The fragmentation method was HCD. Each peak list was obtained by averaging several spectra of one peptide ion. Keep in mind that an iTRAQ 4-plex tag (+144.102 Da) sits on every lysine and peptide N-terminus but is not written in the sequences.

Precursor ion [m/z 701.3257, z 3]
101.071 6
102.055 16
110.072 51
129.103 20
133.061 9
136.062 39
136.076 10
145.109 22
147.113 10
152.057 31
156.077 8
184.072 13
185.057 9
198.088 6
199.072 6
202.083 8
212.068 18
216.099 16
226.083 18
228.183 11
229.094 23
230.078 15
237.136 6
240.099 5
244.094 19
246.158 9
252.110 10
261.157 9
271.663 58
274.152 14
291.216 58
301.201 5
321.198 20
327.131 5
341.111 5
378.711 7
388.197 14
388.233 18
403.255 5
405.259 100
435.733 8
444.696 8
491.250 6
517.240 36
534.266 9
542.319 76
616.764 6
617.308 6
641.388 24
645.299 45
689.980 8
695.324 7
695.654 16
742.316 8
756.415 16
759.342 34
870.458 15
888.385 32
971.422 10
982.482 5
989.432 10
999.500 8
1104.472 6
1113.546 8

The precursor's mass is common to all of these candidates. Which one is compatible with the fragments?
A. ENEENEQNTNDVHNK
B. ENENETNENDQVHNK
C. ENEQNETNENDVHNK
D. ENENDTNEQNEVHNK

C: ENEQNETNENDVHNK. Matched b and y ions: 13 for A, 10 for B, 19 for C and 9 for D.

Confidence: very strong, 99%
Annotated peaks: {"y(1)": 291.216, "y(2)": 405.259, "y(3)": 542.319, "y(3)^2": 271.663, "y(4)": 641.388, "y(4)^2": 321.198, "y(5)": 756.415, "y(5)^2": 378.711, "y(6)": 870.458, "y(6)^2": 435.733, "y(7)": 999.500, "y(8)": 1113.546, "b(1)": 274.152, "b(2)": 388.197, "b(3)": 517.240, "b(4)": 645.299, "b(5)": 759.342, "b(6)": 888.385, "b(7)": 989.432, "y(2)-NH3": 388.233, "y(7)-NH3": 982.482, "y(7)-H2O^2": 491.250, "b(5)-NH3": 742.316, "b(7)-H2O": 971.422, "a(1)": 246.158, "a(4)": 617.308, "parent-H2O^3": 695.324, "parent-NH3^3": 695.654, "TN-H2O internal": 198.088, "ND-CO internal": 202.083, "TN internal": 216.099, "NE-H2O internal": 226.083, "ND internal": 230.078, "VH internal": 237.136, "NE internal": 244.094, "HN internal": 252.110, "imm. Q": 101.071, "imm. E": 102.055, "imm. H": 110.072, "tag ion": 145.109}